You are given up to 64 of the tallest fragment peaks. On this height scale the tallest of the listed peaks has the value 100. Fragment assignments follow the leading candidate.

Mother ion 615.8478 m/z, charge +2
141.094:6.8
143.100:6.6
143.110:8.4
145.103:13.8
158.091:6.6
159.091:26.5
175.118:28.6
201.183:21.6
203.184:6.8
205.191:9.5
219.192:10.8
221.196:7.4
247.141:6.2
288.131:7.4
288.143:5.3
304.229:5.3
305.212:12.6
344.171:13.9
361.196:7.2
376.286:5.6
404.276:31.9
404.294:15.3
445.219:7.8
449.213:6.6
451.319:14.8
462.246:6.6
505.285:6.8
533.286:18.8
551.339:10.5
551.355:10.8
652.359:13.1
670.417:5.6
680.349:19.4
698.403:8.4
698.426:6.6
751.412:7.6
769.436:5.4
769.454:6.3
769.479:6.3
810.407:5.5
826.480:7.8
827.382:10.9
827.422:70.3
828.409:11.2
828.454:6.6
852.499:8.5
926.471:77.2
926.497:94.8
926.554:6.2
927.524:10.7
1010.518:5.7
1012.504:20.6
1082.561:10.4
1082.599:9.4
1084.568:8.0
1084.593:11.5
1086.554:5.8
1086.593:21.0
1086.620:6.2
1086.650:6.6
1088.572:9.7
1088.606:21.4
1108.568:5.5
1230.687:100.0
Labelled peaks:
ion	m/z
y1	175.118
y2	361.196
y3	462.246
y4	533.286
y5	680.349
y6	827.422
b1	404.276
b2	551.355
b3	698.426
b4	769.454
y1-NH3	158.091
y2-NH3	344.171
y3-NH3	445.219
y6-NH3	810.407
b5-H2O	852.499
a1	376.286
a3	670.417
p	1230.687
imm(W)	159.091
cleaved tag	305.212
Best candidate: [+304.2054]-VFFATWR (confident)
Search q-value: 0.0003
Precursor neutral mass: 1229.681 Da
Stretches of unproven order: none

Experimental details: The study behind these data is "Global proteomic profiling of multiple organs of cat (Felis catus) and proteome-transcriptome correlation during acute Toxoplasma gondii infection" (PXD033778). Source organism: Felis catus. Sample conditions: time: 7 days post-infection. The digest was prepared with trypsin. The instrument used was TripleTOF 5600.